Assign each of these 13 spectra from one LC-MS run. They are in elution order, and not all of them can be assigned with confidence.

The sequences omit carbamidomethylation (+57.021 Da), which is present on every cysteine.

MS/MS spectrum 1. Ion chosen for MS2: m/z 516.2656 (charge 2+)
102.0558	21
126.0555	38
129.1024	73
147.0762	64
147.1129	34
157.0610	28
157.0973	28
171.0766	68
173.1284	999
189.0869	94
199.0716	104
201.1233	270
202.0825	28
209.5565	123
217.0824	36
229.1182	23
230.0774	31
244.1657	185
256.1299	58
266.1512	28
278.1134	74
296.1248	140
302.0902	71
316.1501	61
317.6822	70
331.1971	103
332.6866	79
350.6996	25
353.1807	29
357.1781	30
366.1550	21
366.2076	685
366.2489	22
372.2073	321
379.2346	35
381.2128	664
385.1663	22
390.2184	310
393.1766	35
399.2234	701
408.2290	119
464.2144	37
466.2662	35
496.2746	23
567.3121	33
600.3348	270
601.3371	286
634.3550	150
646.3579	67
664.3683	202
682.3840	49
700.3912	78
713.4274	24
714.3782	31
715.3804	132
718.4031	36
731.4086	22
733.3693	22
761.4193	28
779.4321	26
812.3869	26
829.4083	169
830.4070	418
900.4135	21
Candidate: SLDNPTASPK as its M+2 isotope 99%
Modified residues: none
Backbone bonds with an ion: 6 of 9
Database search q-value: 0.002
Fragment assignments: y1+ 147.1129, y2+ 244.1657, y3+ 331.1971, y6+ 600.3348, y7+ 714.3782, y8+ 829.4083, b2+ 201.1233, b3+ 316.1501, y1-H2O+ 129.1024, a2+ 173.1284, internal ASP 256.1299, internal PTAS 357.1781, y6+ isotope 601.3371, y7+ isotope 715.3804, y8+ isotope 830.4070

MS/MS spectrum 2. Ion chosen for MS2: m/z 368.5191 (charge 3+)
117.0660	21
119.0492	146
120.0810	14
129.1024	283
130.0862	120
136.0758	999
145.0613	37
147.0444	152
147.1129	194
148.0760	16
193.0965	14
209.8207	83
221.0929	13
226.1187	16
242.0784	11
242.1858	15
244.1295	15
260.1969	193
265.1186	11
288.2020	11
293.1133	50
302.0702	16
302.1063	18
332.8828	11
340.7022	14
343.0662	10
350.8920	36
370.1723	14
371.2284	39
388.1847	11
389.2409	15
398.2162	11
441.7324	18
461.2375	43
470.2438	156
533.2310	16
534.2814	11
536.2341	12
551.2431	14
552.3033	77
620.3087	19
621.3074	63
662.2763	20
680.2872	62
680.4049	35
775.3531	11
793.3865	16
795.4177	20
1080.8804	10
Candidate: YGSDKYEIK as its M+1 isotope 99%
Modified residues: none
Backbone bonds with an ion: 8 of 8
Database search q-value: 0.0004
Protein: Acetate kinase (ackA, A0A3S6QMF0)
Protein's organism: Liquorilactobacillus hordei
Fragment assignments: y1+ 147.1129, y2+ 260.1969, y3+ 389.2409, y4+ 552.3033, y5+ 680.4049, y5++ 340.7022, y6+ 795.4177, y6++ 398.2162, y7++ 441.7324, y8++ 470.2438, b2+ 221.0929, b5+ 551.2431, y1-H2O+ 129.1024, y1-NH3+ 130.0862, y2-H2O+ 242.1858, y3-H2O+ 371.2284, y8-H2O++ 461.2375, b5-H2O+ 533.2310, a2+ 193.0965, internal GS-CO 117.0660, internal GS 145.0613, internal DK 244.1295, internal YE-CO 265.1186, internal YE 293.1133, internal GSDK 388.1847, internal DKYE 536.2341, immonium Y 136.0758

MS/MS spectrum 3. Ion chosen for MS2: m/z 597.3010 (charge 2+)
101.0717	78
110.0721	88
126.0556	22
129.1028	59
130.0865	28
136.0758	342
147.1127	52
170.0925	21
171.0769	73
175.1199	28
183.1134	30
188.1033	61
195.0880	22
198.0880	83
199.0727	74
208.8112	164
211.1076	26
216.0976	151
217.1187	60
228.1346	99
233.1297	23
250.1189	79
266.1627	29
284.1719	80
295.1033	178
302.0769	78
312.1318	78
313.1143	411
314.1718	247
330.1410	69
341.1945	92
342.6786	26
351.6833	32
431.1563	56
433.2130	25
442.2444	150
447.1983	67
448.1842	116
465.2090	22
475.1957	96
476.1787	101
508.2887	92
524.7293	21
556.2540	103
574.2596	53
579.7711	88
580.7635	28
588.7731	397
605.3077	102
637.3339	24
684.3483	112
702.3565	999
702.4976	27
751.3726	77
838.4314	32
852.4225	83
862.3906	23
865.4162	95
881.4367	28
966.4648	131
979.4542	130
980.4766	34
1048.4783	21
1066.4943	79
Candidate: LNNTNEGLYR 90%
Modified residues: none
Backbone bonds with an ion: 6 of 9
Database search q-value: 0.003
Fragment assignments: y1+ 175.1199, y4+ 508.2887, y5+ 637.3339, y6+ 751.3726, y7+ 852.4225, y8+ 966.4648, b2+ 228.1346, b2-NH3+ 211.1076, immonium Y 136.0758

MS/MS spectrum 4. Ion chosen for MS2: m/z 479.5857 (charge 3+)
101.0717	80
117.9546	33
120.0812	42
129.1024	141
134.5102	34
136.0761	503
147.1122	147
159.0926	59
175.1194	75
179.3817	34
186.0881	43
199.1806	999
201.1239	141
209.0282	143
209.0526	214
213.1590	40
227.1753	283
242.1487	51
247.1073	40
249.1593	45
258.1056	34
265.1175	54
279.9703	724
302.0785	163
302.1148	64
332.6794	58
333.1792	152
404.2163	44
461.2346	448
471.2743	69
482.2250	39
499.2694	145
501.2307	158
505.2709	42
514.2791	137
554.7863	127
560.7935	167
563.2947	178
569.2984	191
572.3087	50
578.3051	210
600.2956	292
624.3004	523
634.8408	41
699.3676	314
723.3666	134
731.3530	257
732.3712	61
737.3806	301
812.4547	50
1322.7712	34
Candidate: KDQEVVLYGAGEK as its M+1 isotope 99%
Modified residues: none
Backbone bonds with an ion: 8 of 12
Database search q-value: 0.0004
Protein: UvrABC system protein A (uvrA, A0A3Q8C8Y0)
Protein's organism: Liquorilactobacillus hordei
Fragment assignments: y1+ 147.1122, y3+ 333.1792, y4+ 404.2163, y5+ 461.2346, y6+ 624.3004, y7+ 737.3806, b4+ 501.2307, b5+ 600.2956, b6+ 699.3676, b7+ 812.4547, y1-H2O+ 129.1024, internal GAG 186.0881, immonium Q 101.0717, immonium Y 136.0761

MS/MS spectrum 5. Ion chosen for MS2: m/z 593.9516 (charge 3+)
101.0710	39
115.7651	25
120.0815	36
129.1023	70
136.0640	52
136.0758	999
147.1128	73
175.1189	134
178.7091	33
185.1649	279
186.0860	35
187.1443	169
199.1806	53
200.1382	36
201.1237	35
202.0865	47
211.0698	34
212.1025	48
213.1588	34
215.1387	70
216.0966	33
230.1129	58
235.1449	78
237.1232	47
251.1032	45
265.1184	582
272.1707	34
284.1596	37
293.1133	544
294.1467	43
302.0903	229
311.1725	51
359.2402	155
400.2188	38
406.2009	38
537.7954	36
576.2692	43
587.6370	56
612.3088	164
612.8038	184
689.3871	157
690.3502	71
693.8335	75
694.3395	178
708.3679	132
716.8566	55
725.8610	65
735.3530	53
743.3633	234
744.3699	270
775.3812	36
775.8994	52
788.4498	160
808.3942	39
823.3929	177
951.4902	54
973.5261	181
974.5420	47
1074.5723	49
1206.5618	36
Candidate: YEVYSGQKDYADIAR as its M+2 isotope 99%
Modified residues: none
Backbone bonds with an ion: 8 of 14
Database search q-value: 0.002
Protein: Aldehyde-alcohol dehydrogenase (BSQ49_09535, A0A3Q8CY04)
Protein's organism: Liquorilactobacillus hordei
Fragment assignments: y1+ 175.1189, y3+ 359.2402, y6+ 708.3679, y7+ 823.3929, y8+ 951.4902, y11++ 612.3088, y12++ 693.8335, y13++ 743.3633, b2+ 293.1133, y6-H2O+ 690.3502, a2+ 265.1184, internal GQ 186.0860, internal YS 251.1032, immonium Q 101.0710, immonium Y 136.0758, y12++ isotope 694.3395

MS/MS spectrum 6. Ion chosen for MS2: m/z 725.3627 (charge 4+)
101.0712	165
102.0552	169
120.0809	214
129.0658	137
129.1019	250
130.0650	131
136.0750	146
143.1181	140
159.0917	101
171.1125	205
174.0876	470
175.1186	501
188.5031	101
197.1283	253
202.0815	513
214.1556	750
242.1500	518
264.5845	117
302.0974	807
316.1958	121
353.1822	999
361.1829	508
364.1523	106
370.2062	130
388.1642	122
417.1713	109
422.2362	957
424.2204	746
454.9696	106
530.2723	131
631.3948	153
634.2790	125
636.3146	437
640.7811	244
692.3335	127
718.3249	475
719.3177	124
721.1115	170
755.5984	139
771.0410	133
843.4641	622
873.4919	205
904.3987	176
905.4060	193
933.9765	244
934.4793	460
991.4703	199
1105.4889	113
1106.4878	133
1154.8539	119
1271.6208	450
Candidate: QLQAFAEENPEIKQPDSEPDQSLKR as its M+1 isotope 85%
Modified residues: none
Backbone bonds with an ion: 8 of 24
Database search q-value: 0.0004
Protein: N-terminal domain-containing protein (BSQ49_12180, A0A3S6QS96)
Protein's organism: Liquorilactobacillus hordei
Fragment assignments: y1+ 175.1186, y5+ 631.3948, y5++ 316.1958, y7+ 843.4641, y7++ 422.2362, y9++ 530.2723, y11+ 1271.6208, y11++ 636.3146, y16++ 933.9765, b2+ 242.1500, b3+ 370.2062, b3-NH3+ 353.1822, b4-NH3+ 424.2204, a1+ 101.0712, a2+ 214.1556, immonium E 102.0552, immonium F 120.0809, y16++ isotope 934.4793

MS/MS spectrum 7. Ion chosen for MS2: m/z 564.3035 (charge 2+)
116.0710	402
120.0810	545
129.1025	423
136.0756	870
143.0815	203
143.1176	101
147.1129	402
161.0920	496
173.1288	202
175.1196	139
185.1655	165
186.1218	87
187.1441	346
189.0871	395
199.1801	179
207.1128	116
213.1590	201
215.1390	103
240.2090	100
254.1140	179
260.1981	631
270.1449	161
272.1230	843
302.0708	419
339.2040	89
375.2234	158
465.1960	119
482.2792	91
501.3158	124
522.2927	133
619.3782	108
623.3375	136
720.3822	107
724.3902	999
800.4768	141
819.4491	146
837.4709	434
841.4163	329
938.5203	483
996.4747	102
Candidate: STTLTTFDIK as its M+1 isotope 99%
Modified residues: none
Backbone bonds with an ion: 8 of 9
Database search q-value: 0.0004
Protein: Diacylglycerol kinase (BSQ49_00860, A0A3S6QM79)
Protein's organism: Liquorilactobacillus hordei
Fragment assignments: y1+ 147.1129, y2+ 260.1981, y3+ 375.2234, y4+ 522.2927, y5+ 623.3375, y6+ 724.3902, y7+ 837.4709, y8+ 938.5203, b2+ 189.0871, y1-H2O+ 129.1025, b3-H2O+ 272.1230, a2+ 161.0920, internal TL-CO 187.1441, internal TL 215.1390, internal TTFD 465.1960, immonium F 120.0810

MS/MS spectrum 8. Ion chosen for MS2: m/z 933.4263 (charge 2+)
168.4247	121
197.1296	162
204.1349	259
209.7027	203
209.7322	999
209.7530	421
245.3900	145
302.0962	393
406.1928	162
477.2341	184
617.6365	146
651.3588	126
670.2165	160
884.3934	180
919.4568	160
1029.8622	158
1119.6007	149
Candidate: VPSMSDEEASELLASDGK as its M+1 isotope 90%
Modified residues: none
Backbone bonds with an ion: 5 of 17
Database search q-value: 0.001
Protein: Arsenate reductase (BSQ49_06990, A0A3Q8CDH4)
Protein's organism: Liquorilactobacillus hordei
Fragment assignments: y2+ 204.1349, y4+ 406.1928, y5+ 477.2341, y9+ 919.4568, b2+ 197.1296

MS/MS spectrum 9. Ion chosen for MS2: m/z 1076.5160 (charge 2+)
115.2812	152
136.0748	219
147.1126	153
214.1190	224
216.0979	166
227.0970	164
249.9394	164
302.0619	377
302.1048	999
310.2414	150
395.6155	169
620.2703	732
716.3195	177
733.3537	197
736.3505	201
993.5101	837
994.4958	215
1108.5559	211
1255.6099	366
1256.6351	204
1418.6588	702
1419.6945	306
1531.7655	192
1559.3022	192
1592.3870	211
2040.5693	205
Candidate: DAGYNVIYFDGPGQGHALEK as its M+1 isotope 90%
Modified residues: none
Backbone bonds with an ion: 6 of 19
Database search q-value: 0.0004
Protein: Alpha/beta hydrolase (BSQ49_04170, A0A3S6QT54)
Protein's organism: Liquorilactobacillus hordei
Fragment assignments: y1+ 147.1126, y10+ 993.5101, y11+ 1108.5559, y12+ 1255.6099, y13+ 1418.6588, y14+ 1531.7655, b6+ 620.2703, b7+ 733.3537, b7-NH3+ 716.3195, a3+ 216.0979, internal NV 214.1190, immonium Y 136.0748

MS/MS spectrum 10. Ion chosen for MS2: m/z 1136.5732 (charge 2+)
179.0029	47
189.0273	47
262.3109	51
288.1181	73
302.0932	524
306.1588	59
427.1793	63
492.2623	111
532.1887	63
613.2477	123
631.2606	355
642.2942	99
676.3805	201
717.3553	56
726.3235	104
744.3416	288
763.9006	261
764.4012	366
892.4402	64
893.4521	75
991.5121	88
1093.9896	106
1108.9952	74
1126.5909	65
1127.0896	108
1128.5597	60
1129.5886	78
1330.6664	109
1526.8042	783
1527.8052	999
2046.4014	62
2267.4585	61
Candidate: EVDTEGIPVTTHVTDAISVMR as its M+2 isotope 90%
Modified residues: none
Backbone bonds with an ion: 8 of 20
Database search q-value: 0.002
Protein: Aspartyl/glutamyl-tRNA(Asn/Gln) amidotransferase subunit C (gatC, A0A3S6QMF6)
Protein's organism: Liquorilactobacillus hordei
Fragment assignments: y2+ 306.1588, y4+ 492.2623, y6+ 676.3805, y8+ 892.4402, y9+ 991.5121, y12+ 1330.6664, y14+ 1526.8042, y14++ 763.9006, b6+ 631.2606, b7+ 744.3416, b4-H2O+ 427.1793, b6-H2O+ 613.2477, b7-H2O+ 726.3235, internal TEG 288.1181, y14++ isotope 764.4012, y14+ isotope 1527.8052

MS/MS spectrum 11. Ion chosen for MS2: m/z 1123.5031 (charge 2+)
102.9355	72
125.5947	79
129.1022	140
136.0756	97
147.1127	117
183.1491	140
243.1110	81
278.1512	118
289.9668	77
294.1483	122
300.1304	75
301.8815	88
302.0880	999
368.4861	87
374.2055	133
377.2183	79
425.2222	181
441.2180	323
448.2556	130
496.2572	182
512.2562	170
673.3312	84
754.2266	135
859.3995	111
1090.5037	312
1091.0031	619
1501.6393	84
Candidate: LPYGNQADEQDAM[Oxidation]DAIAFMK as its M+2 isotope 55% or LPYGNQADEQDAMDAIAFM[Oxidation]K as its M+2 isotope 35%
Protein: NH(3)-dependent NAD(+) synthetase (nadE, A0A3Q8CX52)
Protein's organism: Liquorilactobacillus hordei
Fragment assignments under the best match: y1+ 147.1127, y2+ 278.1512, y3+ 425.2222, y4+ 496.2572, b3+ 374.2055, b6+ 673.3312, b8+ 859.3995, y1-H2O+ 129.1022, a2+ 183.1491, precursor-CH4SO++ 1090.5037, internal GNQ 300.1304, immonium Y 136.0756, precursor-CH4SO++ isotope 1091.0031

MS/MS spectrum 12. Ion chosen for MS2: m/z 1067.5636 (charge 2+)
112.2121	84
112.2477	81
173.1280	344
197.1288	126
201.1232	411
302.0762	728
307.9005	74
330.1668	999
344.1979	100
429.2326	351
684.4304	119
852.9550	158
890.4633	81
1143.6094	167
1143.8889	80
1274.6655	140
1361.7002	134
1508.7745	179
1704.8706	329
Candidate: SIEVPVFSMGTDVSPVEIVK as its M+1 isotope 90%
Modified residues: none
Backbone bonds with an ion: 8 of 19
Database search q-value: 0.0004
Protein: Signal recognition particle protein (ffh, A0A3Q8CKH7)
Protein's organism: Liquorilactobacillus hordei
Fragment assignments: y6+ 684.4304, y11+ 1143.6094, y12+ 1274.6655, y13+ 1361.7002, y14+ 1508.7745, y16+ 1704.8706, y16++ 852.9550, b2+ 201.1232, b3+ 330.1668, b4+ 429.2326, a2+ 173.1280, internal VP 197.1288, internal PVF 344.1979

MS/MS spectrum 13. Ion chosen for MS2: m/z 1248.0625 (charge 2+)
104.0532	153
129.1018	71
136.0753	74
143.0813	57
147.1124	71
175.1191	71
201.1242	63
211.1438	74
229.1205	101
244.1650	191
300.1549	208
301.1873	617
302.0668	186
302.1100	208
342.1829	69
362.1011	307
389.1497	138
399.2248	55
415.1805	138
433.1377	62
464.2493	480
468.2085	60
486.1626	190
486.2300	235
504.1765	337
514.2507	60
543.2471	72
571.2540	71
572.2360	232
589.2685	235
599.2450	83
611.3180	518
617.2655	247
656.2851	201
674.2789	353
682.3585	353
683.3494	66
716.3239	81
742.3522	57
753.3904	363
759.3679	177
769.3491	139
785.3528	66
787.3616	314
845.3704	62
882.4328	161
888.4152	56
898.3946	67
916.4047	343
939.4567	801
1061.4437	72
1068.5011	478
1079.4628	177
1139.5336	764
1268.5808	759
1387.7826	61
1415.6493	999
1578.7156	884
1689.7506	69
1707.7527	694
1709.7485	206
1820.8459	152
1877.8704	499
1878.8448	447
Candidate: AAMDDLGLEYFEAEGEAAFYGPK as its M+1 isotope 99%
Modified residues: none
Backbone bonds with an ion: 20 of 22
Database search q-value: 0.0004
Protein: Threonine--tRNA ligase (thrS, A0A3Q8C9X4)
Protein's organism: Liquorilactobacillus hordei
Fragment assignments: y1+ 147.1124, y2+ 244.1650, y3+ 301.1873, y4+ 464.2493, y5+ 611.3180, y6+ 682.3585, y7+ 753.3904, y8+ 882.4328, y9+ 939.4567, y10+ 1068.5011, y11+ 1139.5336, y12+ 1268.5808, y13+ 1415.6493, y14+ 1578.7156, y15+ 1707.7527, y16+ 1820.8459, y17+ 1877.8704, b2+ 143.0813, b4+ 389.1497, b5+ 504.1765, b6+ 617.2655, b7+ 674.2789, b8+ 787.3616, b9+ 916.4047, b10+ 1079.4628, y1-H2O+ 129.1018, y15-H2O+ 1689.7506, y15-H2O++ 845.3704, b5-H2O+ 486.1626, b6-H2O+ 599.2450, b8-H2O+ 769.3491, b9-H2O+ 898.3946, a6+ 589.2685, a8+ 759.3679, a9+ 888.4152, internal DL-CO 201.1242, internal DL 229.1205, internal GLE 300.1549, internal MDD 362.1011, internal DLGL 399.2248, internal AMDD 433.1377, immonium M 104.0532, immonium Y 136.0753

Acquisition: Sample conditions: organism: Liquorilactobacillus hordei; strain: TMW 1.1822; material: whole culture cells; treatment: none (single culture); time: 10 hour; medium: water kefir medium. Proteins were subjected to digestion with trypsin. The mass spectrometer used was Q Exactive HF, with HCD as the fragmentation method.